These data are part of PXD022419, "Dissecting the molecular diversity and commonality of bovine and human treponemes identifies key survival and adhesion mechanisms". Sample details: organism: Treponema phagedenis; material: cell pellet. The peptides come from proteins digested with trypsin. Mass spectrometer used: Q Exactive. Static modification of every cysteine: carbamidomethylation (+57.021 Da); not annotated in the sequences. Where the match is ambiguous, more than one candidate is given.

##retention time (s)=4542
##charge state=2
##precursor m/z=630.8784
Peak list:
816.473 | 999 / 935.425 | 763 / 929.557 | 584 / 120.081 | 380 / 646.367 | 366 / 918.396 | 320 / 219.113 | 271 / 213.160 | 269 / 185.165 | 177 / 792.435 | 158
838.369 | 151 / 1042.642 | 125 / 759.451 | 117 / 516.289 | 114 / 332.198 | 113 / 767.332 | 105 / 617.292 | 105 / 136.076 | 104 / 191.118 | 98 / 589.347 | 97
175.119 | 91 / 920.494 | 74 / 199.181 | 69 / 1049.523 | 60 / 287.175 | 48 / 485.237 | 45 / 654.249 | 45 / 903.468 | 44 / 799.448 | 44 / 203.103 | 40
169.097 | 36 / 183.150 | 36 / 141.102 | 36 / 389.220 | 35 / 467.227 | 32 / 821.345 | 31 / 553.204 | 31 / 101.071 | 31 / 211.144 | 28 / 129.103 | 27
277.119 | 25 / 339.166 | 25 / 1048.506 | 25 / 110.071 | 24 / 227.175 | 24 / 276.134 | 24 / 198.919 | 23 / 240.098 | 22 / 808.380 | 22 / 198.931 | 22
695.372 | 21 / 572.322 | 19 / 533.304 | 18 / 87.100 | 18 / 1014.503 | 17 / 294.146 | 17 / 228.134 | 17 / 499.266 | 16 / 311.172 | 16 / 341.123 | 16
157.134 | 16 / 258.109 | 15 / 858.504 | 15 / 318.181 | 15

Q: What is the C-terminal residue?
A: That is arginine (R).

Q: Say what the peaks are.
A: y1 at 175.119, y5 at 589.347, y6 at 646.367, y7 at 759.451, y8 at 816.473, y9 at 929.557, y10 at 1042.642, b2 at 219.113, b3 at 332.198, y5-NH3 at 572.322, y8-NH3 at 799.448, a2 at 191.118, internal II-CO at 199.181, internal II at 227.175, internal GLG at 228.134, internal FGL at 318.181, immonium F at 120.081

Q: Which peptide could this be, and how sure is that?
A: FAIIGLGPFGLR
Probability: 0.99
Competing matches: -
Likely co-fragmented peptide: QNLEPLFEQYINNLR (3+), giving b4 at 485.237, y4 at 516.289, b6 at 695.372, y6 at 792.435, y7 at 920.494